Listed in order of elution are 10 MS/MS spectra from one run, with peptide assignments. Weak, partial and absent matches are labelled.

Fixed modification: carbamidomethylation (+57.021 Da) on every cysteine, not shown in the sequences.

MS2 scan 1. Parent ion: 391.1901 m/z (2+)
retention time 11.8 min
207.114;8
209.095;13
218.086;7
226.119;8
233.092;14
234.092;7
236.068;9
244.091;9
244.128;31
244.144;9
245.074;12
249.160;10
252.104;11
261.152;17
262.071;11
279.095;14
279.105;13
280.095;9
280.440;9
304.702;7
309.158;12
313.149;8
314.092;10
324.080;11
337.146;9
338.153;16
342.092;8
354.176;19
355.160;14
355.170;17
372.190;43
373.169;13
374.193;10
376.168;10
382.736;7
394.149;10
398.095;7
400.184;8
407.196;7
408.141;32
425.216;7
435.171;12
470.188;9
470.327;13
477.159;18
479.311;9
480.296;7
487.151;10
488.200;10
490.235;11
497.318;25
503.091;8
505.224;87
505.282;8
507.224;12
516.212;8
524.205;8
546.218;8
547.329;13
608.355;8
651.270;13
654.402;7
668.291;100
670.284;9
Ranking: not identified
Precursor neutral mass: 780.366 Da

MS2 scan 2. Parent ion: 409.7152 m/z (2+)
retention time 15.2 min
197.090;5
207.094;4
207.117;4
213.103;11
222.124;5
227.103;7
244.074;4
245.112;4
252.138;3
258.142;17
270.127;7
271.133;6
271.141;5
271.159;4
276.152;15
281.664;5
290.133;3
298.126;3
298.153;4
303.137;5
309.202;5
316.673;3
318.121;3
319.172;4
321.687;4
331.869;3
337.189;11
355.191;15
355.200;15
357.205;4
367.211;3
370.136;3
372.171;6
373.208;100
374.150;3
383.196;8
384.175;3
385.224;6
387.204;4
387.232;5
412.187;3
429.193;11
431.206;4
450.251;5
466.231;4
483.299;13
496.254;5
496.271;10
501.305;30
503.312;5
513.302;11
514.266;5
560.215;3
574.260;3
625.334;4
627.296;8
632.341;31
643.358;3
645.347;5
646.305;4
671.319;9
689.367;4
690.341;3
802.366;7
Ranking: unidentified
Precursor neutral mass: 817.416 Da

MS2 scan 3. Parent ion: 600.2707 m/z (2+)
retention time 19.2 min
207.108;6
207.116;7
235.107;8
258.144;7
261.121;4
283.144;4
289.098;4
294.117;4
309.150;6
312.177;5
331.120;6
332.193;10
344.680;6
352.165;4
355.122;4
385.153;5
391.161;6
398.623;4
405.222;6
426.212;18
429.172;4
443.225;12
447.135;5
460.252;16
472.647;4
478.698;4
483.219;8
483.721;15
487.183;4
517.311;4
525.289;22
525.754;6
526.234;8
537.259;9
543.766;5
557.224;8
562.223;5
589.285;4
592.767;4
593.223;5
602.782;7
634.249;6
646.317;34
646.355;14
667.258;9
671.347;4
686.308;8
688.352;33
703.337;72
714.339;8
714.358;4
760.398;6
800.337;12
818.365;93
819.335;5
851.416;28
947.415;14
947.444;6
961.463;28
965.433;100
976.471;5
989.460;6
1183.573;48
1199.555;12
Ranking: no confident match
Precursor neutral mass: 1198.527 Da

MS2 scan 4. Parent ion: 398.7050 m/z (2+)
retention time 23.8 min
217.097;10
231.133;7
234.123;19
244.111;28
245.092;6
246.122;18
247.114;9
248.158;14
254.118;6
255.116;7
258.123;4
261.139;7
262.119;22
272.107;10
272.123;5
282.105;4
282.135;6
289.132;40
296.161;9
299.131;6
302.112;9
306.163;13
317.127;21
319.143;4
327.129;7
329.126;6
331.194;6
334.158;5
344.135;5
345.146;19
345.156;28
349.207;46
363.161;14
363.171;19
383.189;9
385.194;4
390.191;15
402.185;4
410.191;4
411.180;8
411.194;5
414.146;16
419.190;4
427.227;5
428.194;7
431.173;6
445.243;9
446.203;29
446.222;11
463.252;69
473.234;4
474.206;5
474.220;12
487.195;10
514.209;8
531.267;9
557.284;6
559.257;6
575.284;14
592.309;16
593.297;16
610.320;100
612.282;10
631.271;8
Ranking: unidentified
Precursor neutral mass: 795.395 Da

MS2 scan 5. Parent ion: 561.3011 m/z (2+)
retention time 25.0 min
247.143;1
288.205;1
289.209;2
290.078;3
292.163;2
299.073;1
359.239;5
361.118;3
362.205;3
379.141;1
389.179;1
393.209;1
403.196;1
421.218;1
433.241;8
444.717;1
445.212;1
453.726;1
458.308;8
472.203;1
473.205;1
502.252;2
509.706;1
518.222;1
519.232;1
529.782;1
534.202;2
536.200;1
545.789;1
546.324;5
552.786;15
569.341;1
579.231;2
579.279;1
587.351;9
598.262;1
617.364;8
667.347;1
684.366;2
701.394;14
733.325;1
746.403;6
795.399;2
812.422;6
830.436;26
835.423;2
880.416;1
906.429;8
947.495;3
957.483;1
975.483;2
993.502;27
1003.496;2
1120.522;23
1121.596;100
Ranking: none found
Precursor neutral mass: 1120.588 Da

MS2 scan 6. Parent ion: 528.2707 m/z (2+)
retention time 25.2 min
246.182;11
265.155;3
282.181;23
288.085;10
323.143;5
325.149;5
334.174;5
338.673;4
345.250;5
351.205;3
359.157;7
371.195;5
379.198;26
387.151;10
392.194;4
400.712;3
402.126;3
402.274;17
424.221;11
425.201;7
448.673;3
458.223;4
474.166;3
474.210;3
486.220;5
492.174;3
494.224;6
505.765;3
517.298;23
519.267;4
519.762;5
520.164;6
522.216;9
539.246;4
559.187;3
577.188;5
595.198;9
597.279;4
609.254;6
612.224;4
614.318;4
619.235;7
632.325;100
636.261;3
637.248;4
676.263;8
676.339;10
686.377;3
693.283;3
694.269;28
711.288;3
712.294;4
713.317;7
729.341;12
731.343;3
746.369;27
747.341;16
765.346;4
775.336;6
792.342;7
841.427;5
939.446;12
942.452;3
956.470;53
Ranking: not identified
Precursor neutral mass: 1054.527 Da

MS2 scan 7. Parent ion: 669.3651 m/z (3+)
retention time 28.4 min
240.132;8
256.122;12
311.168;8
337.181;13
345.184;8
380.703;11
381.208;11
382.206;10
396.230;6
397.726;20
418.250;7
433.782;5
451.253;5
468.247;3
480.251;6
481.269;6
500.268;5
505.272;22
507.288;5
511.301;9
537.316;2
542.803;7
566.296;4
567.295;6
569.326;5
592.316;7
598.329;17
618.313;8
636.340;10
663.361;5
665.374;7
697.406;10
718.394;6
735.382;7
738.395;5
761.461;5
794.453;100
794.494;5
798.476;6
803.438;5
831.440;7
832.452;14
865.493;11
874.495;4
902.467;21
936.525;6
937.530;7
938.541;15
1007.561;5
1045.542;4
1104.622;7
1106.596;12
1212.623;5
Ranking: not identified
Precursor neutral mass: 2005.073 Da

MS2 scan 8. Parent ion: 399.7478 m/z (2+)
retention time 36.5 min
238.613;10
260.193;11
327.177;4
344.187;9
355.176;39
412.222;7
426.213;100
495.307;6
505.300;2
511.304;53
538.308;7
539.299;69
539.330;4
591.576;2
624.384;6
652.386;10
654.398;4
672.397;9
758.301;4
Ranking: no reliable match
Precursor neutral mass: 797.481 Da

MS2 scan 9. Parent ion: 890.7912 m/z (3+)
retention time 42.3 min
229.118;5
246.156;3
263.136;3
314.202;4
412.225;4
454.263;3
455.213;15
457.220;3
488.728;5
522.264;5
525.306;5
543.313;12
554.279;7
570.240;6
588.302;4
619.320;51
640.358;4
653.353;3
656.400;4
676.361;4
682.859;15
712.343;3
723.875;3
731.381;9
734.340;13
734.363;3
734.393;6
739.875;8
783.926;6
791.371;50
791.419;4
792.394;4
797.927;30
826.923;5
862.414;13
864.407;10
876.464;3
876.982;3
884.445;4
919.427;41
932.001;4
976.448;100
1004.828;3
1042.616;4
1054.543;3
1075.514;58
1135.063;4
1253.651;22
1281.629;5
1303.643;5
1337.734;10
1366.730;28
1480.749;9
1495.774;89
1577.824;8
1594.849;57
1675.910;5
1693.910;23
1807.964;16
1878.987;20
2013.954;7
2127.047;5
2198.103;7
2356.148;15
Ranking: no peptide assigned
Precursor neutral mass: 2669.352 Da
Some peaks fit a peptide that may have been co-isolated: SLISAALNRDPDIEVVGGAGDPFEAR, charge 3, m/z 890.46; its peaks: y2 246.156, y4 522.264, b6 543.313, y5 619.320, b7 656.400, y7 791.371, y9 919.427, y10 976.448, y11 1075.514, b12 1253.651, b13 1366.730, b14 1495.774, b15 1594.849, b16 1693.910, b18 1807.964, b19 1878.987, y19 2013.954, y20 2127.047, y23 2356.148

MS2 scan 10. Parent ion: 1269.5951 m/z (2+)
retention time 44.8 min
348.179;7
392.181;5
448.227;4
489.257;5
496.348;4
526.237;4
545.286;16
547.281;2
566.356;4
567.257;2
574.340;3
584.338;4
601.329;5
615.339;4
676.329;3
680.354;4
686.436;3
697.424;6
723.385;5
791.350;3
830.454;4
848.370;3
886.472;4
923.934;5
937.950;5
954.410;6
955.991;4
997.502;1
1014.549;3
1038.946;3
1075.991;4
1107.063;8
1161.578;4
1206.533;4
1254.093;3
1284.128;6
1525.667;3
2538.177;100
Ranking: no peptide assigned
Precursor neutral mass: 2537.176 Da

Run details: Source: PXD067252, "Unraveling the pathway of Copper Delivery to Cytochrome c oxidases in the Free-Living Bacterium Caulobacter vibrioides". The sample comes from Caulobacter vibrioides NA1000. Experimental condition: strain: NA1000; material: whole cells. Digestion protease: trypsin. What were the spectra measured on? timsTOF Pro.